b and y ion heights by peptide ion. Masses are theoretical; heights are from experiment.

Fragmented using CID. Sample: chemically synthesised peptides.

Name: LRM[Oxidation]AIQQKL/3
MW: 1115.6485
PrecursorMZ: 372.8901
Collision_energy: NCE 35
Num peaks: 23
132.102 2 y1
194.631 1 y3^2
209.118 1 b3^2
244.636 11 b4^2
258.661 12 y4^2
260.197 3 y2
270.192 1 b2
301.178 90 b5^2
315.203 4 y5^2
365.207 16 b6^2
388.255 17 y3
417.228 4 b3
424.239 1 y7^2
429.237 3 b7^2
488.265 32 b4
493.284 18 b8^2
502.289 3 y8^2
516.314 100 y4
601.349 10 b5
629.398 2 y5
700.435 1 y6
729.408 1 b6
857.466 1 b7

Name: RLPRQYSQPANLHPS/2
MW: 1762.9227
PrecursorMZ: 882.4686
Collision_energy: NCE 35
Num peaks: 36
270.192 1 b2
340.162 2 y3
367.245 1 b3
368.193 1 y7^2
453.246 2 y4
515.283 2 b8^2
523.346 3 b4
557.270 1 y10^2
567.289 4 y5
599.328 2 b10^2
621.299 1 y11^2
638.326 1 y6
651.405 3 b5
656.349 16 b11^2
699.350 28 y12^2
712.891 15 b12^2
735.378 11 y7
747.876 2 y13^2
781.421 100 b13^2
804.418 4 y14^2
814.468 3 b6
829.947 21 b14^2
863.437 2 y8
901.500 1 b7
950.469 1 y9
1029.559 7 b8
1113.532 3 y10
1126.612 1 b9
1197.649 2 b10
1241.591 1 y11
1311.692 1 b11
1397.692 1 y12
1424.776 4 b12
1494.745 5 y13
1561.835 1 b13
1607.829 3 y14

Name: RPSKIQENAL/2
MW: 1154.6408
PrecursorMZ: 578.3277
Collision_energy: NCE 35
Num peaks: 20
203.139 5 y2
254.161 45 b2
317.182 6 y3
341.193 9 b3
355.719 5 b6^2
408.235 3 y7^2
420.240 31 b7^2
446.225 22 y4
469.288 43 b4
477.262 34 b8^2
512.780 100 b9^2
582.372 7 b5
687.367 3 y6
710.431 50 b6
815.462 2 y7
839.473 36 b7
902.494 8 y8
953.516 8 b8
999.547 10 y9
1024.553 1 b9

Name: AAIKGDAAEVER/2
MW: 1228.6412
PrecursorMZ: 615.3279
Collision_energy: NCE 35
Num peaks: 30
175.119 1 y1
256.166 3 b3
304.162 1 y2
314.177 1 b7^2
349.695 1 b8^2
384.261 2 b4
395.190 1 y7^2
403.230 7 y3
414.217 1 b9^2
423.701 1 y8^2
441.282 2 b5
463.751 1 b10^2
487.749 41 y9^2
528.272 1 b11^2
532.273 4 y4
544.291 25 y10^2
556.309 9 b6
579.809 5 y11^2
603.310 7 y5
627.346 2 b7
674.347 19 y6
698.383 2 b8
789.374 10 y7
827.426 4 b9
846.395 100 y8
926.494 2 b10
974.490 17 y9
1055.537 3 b11
1087.574 2 y10
1158.611 1 y11